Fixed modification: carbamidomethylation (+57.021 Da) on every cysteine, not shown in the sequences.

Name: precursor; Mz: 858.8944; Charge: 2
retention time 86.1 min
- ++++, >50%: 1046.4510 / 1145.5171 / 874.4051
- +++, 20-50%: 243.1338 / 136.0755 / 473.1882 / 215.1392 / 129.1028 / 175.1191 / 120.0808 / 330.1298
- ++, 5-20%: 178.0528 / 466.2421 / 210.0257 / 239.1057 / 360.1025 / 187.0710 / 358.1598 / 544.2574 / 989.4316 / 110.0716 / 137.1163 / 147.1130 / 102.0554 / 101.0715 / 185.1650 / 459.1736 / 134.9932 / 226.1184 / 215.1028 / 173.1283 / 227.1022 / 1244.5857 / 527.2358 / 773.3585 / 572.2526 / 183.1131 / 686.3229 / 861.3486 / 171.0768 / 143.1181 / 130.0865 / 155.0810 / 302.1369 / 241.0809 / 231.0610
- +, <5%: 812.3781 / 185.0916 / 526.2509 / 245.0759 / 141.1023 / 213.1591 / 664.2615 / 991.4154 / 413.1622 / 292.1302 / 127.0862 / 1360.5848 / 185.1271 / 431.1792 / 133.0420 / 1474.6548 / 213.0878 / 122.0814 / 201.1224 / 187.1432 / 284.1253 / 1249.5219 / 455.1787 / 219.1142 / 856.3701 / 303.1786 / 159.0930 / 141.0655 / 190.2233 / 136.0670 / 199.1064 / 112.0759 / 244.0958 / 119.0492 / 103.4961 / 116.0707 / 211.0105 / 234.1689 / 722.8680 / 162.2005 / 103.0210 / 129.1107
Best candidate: LEDDVVGDTSGYYQR
Match probability: 99%
Modified residues: none
Chemical formula: C73H109N19O29
Calculated mass: 1715.7639 Da
Precursor mass error: +6.0 ppm
Matched intensity: 58%
Cleavages seen: 12 of 14
From protein: Annexin A5 (ANXA5, P08758)
Ion assignments:
- 175.1191: y1 +R
- 303.1786: y2 +Q
- 466.2421: y3 +Y
- 686.3229: y5 +GY
- 773.3585: y6 +S
- 874.4051: y7 +T
- 989.4316: y8 +D
- 1046.4510: y9 +G
- 1145.5171: y10 +V
- 1244.5857: y11 +V
- 1474.6548: y13 +DD
- 243.1338: b2 +LE
- 358.1598: b3 +D
- 473.1882: b4 +D
- 572.2526: b5 +V
- 455.1787: b4-H2O
- 215.1392: a2
- 544.2574: a5
- 215.1028: int(DV)
- 231.0610: int(DD)
- 245.0759: int(ED)
- 292.1302: int(YQ)
- 330.1298: int(DDV)
- 360.1025: int(EDD)
- 459.1736: int(EDDV)
- 101.0715: imm Q
- 102.0554: imm E
- 136.0755: imm Y

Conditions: The biological material was derived from Homo sapiens. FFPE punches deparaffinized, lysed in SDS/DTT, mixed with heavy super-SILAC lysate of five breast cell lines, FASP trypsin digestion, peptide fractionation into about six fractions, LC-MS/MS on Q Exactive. Sample conditions: material: breast tumour tissue (FFPE) spiked with super-SILAC mix. Tandem mass spectra were obtained by HCD.